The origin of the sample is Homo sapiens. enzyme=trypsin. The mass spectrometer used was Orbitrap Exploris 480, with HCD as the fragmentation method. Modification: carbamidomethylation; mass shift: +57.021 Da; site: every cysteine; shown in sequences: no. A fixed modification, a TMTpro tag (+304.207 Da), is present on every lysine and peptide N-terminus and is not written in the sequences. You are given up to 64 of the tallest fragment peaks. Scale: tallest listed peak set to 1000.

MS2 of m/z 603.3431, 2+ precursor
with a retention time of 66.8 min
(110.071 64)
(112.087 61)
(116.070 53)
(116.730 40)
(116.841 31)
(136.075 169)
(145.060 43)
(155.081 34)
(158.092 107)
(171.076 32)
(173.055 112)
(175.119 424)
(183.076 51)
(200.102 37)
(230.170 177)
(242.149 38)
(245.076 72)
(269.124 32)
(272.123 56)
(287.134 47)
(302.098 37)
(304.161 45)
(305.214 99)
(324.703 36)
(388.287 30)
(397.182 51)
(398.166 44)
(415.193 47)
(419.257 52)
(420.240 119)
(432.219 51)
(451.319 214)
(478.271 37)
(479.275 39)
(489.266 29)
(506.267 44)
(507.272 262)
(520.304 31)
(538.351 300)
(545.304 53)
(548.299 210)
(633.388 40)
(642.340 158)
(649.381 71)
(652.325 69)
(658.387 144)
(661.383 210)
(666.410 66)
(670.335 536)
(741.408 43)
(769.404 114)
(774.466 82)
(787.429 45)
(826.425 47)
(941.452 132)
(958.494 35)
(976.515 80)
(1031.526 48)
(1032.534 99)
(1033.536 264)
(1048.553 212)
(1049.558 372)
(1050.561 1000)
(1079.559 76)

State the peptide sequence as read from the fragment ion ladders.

The precursor m/z of 603.3431 at charge 2+ translates to a neutral mass of 1204.672 Da.

y ladder, read from the C-terminal end, beginning with water plus a proton (19.018):
y1 175.119: +156.101 = R
y2 304.161: +129.042 = E
y3 432.219: +128.058 = Q
y4 545.304: +113.085 = L/I
y5 658.387: +113.083 = L/I
y6 787.429: +129.042 = E
Mass difference, last y ion to MH+: 418.25 = N with the terminal +304.21

b ions read from the N-terminal end; the starting point is a proton (1.007):
b1 419.257: +418.250 = N with the terminal +304.21
b2 548.299: +129.042 = E
b3 661.383: +113.084 = L/I
b4 774.466: +113.083 = L/I
Delta (MH+ - H2O - last b): 413.20 = residues not identified by this step

The matching peptide is NELLQER; 1204.674 Da is its calculated mass. The masses do not tell L from I, so that choice is not read from the ladders.

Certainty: firm
Peaks accounted for: y1 175.119, b2 548.299, b3 661.383, y5 658.387, y1-NH3 158.092, intact tag 305.214, b4 774.466, Imm-R-NH3 112.087, y4 545.304, b1 419.257, y3 432.219, y2-NH3 287.134, y3-NH3 415.193, y2 304.161, y6 787.429, a3 633.388, a2 520.304